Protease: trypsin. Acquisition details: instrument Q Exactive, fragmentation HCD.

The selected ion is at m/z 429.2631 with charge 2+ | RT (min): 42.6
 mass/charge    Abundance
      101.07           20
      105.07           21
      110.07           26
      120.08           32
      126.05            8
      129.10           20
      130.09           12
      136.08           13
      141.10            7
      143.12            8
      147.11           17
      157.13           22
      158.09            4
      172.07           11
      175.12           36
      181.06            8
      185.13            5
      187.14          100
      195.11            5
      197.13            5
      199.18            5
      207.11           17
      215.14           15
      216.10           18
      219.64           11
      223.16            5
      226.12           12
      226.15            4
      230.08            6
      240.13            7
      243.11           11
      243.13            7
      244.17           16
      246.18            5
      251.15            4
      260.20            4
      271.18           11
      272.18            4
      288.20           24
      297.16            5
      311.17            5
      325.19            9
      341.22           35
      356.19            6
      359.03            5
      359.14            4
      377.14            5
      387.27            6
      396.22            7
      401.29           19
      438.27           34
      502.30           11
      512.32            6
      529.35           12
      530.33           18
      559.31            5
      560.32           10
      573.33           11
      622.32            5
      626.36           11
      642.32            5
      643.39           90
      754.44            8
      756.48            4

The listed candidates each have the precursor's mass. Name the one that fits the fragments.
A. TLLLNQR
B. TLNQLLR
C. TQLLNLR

Answer: B
A count of matched b and y ions gives 4 for A, 7 for B and 3 for C.

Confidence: firm, 99%
Peak labels:
101.07 Imm-Q
158.09 y1-NH3
175.12 y1
187.14 a2
197.13 b2-H2O
215.14 b2
271.18 y2-NH3
288.20 y2
311.17 b3-H2O
356.19 int LNQ
401.29 y3
512.32 y4-NH3
529.35 y4
626.36 y5-NH3
643.39 y5
756.48 y6